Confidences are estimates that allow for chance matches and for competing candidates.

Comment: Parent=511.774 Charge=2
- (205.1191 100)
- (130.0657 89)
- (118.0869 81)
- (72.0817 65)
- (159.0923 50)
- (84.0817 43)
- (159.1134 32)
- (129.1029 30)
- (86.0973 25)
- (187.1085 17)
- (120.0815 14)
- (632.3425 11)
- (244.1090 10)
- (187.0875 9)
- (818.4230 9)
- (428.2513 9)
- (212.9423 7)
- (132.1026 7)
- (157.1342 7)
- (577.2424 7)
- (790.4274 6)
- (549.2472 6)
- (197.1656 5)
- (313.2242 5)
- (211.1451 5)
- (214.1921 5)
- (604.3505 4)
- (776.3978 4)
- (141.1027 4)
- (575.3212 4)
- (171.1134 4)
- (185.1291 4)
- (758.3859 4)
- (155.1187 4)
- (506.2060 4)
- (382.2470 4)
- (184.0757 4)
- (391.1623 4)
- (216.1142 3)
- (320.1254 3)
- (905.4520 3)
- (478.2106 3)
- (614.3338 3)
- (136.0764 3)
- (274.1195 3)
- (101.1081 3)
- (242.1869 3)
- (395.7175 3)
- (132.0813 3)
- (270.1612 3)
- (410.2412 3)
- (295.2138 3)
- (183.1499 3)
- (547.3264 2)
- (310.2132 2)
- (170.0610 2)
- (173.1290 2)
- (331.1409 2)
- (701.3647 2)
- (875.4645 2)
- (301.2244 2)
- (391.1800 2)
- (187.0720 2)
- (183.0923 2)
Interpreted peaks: 118.0869 = y1; 205.1191 = y2; 242.1869 = b2; 313.2242 = b3; 428.2513 = b4; 575.3212 = b5; 632.3425 = b6; 818.4230 = b7; 905.4520 = b8; 187.1085 = y2-H2O; 295.2138 = b3-H2O; 410.2412 = b4-H2O; 614.3338 = b6-H2O; 101.1081 = a1; 214.1921 = a2; 547.3264 = a5; 604.3505 = a6; 790.4274 = a7; 157.1342 = int(IA-CO); 185.1291 = int(IA); 187.0720 = int(AD); 216.1142 = int(GW-CO); 244.1090 = int(GW); 274.1195 = int(WS); 320.1254 = int(DFG); 331.1409 = int(GWS); 391.1623 = int(ADFG); 391.1800 = int(FGW); 478.2106 = int(FGWS); 506.2060 = int(DFGW); 72.0817 = immonium V; 84.0817 = immonium K-NH3; 86.0973 = immonium L/I; 120.0815 = immonium F; 159.0923 = immonium W
Plausible peptides: {"KIADFGWSV": 0.99}
Chemical formula: C49H71N11O13
Theoretical neutral mass: 1021.5233 Da
Bond coverage: 7 of 8
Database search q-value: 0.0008
Precursor neutral mass: 1021.533 Da

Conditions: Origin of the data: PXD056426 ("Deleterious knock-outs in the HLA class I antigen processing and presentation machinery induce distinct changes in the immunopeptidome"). The material is from Homo sapiens. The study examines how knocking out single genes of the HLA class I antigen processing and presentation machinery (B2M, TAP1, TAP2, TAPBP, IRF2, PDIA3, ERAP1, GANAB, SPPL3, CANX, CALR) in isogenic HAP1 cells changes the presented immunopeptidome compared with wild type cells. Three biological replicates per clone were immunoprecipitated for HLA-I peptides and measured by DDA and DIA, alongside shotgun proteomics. Experimental condition: strain: HAP1; material: cultured cells; extract: HLA class I immunopeptides (W6/32 immunoprecipitation). There was no protease digestion in this experiment. For these measurements the instrument was Q Exactive HF and fragmentation was done by HCD.